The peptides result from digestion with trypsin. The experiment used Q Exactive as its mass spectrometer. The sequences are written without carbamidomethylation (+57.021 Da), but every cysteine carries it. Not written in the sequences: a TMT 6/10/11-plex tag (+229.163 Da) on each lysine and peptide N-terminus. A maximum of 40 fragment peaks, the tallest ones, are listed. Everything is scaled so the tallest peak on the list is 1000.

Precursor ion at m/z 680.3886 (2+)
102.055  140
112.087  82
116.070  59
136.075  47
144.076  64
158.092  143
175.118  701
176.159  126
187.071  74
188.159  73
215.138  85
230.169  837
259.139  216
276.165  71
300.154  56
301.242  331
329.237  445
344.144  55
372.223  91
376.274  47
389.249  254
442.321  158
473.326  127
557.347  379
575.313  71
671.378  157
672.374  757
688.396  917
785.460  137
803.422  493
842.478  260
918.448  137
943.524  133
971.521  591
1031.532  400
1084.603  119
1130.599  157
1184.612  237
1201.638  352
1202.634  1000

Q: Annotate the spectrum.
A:
175.12 y1
276.17 y2
389.25 y3
575.31 y5
688.40 y6
803.42 y7
918.45 y8
1031.53 y9
329.24 b1
442.32 b2
557.35 b3
672.37 b4
785.46 b5
842.48 b6
971.52 b7
1084.60 b8
158.09 y1-NH3
259.14 y2-NH3
372.22 y3-NH3
301.24 a1
943.52 a7
671.38 parent-H2O^2
187.07 GE internal
215.14 LT internal
300.15 LGE internal
344.14 LDD internal
102.06 immonium E
112.09 immonium R-NH3
230.17 cleaved tag

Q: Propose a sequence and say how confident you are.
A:
1. VLDDLGELTR (near certain)